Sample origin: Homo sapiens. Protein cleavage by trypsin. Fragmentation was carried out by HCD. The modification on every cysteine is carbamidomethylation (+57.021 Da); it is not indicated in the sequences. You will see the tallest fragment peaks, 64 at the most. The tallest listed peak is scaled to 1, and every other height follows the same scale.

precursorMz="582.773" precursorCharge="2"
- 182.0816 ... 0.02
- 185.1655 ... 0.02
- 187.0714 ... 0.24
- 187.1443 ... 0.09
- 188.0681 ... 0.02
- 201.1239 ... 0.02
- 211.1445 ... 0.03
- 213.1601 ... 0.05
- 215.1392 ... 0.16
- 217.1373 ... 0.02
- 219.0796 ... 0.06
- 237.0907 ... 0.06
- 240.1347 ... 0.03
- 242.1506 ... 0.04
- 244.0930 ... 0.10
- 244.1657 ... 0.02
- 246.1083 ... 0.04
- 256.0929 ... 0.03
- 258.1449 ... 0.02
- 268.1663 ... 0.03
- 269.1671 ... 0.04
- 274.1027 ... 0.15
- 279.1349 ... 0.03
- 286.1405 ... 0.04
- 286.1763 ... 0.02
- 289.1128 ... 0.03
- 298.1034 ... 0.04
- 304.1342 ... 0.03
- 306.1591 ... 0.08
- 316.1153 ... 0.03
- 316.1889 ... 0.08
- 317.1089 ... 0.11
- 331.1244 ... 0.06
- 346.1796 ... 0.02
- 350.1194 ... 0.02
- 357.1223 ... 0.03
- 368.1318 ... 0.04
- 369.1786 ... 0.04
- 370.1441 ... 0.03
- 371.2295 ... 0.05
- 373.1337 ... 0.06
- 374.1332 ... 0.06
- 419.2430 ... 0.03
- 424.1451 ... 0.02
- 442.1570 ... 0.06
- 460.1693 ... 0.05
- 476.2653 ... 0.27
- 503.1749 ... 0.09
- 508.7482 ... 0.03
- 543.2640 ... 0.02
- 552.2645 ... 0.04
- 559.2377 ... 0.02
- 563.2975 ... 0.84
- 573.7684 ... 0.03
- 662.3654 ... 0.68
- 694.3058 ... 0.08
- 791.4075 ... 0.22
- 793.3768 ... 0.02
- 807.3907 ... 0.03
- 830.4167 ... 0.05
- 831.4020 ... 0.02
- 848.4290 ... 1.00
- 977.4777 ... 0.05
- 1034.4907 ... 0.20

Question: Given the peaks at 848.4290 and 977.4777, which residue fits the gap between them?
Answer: Difference 129.0487, in line with glutamate (E) (residue mass 129.0426).

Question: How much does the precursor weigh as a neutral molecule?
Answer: 1163.531 Da [(m/z − 1.00728) × 2].

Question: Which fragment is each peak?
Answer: 187.0714 = int GE | 188.0681 = b2 | 240.1347 = int SGL-H2O | 244.0930 = int GEG | 258.1449 = int SGL | 286.1405 = int GEV | 289.1128 = a3 | 298.1034 = int EGE-H2O | 306.1591 = y2 | 316.1153 = int EGE | 317.1089 = b3 | 373.1337 = int GEGE | 374.1332 = b4 | 419.2430 = y3 | 476.2653 = y4 | 503.1749 = b5 | 508.7482 = y10-H2O++ | 563.2975 = y5 | 573.7684 = precursor-H2O++ | 662.3654 = y6 | 791.4075 = y7 | 830.4167 = y8-H2O | 831.4020 = y8-NH3 | 848.4290 = y8 | 977.4777 = y9 | 1034.4907 = y10

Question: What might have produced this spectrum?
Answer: (carb)-SGEGEVSGLMR, probability 99%

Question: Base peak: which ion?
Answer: The signal at m/z 848.4290 is annotated y8: the last 8 residues (GEVSGLMR), charge 1+.

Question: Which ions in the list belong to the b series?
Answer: b2, b3, b4 and b5.

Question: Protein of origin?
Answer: Transcription intermediary factor 1-beta (TRIM28, Q13263), residues 473 to 483.

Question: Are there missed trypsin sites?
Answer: There are none.